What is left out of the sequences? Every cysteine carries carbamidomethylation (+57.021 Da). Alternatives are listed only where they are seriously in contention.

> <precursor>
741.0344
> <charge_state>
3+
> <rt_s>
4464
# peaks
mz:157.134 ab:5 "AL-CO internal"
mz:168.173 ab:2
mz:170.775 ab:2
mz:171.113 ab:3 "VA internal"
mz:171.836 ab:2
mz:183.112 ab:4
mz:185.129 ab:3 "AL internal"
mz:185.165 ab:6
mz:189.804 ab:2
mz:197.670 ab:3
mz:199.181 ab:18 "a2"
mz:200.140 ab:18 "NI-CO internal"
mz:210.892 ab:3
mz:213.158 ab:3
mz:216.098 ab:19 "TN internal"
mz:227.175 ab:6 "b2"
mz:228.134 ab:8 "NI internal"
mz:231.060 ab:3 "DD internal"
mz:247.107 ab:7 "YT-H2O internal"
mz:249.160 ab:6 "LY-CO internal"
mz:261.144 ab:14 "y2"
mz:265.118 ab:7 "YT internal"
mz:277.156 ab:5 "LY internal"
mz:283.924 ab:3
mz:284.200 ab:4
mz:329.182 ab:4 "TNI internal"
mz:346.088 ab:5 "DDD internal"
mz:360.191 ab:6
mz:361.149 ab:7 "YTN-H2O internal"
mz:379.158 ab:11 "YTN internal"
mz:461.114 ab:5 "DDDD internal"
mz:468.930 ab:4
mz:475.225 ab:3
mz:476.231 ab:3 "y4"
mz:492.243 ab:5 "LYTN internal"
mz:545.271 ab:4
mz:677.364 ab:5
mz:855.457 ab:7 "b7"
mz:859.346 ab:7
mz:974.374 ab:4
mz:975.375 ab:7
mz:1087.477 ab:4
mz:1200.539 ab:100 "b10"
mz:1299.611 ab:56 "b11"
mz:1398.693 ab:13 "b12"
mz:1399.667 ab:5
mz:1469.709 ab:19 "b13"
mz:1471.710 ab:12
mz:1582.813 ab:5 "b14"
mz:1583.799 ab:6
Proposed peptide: LLDRIEDDDDVVALYTNIE
Probability: 0.99
Next best: -
Elemental formula: C96H153N23O37
Precursor error: +0.7 ppm
Matched intensity: 78%
Backbone bonds with an ion: 9 of 18
Source protein: Probable transcriptional regulatory protein HP_0162 (HP_0162, O24970)
Protein positions: 222-240
Organism: Helicobacter pylori
Precursor neutral mass: 2220.081 Da
Residues whose order the peaks leave open: D3-D7, T16-N17, I18-E19

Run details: Digestion protease: trypsin.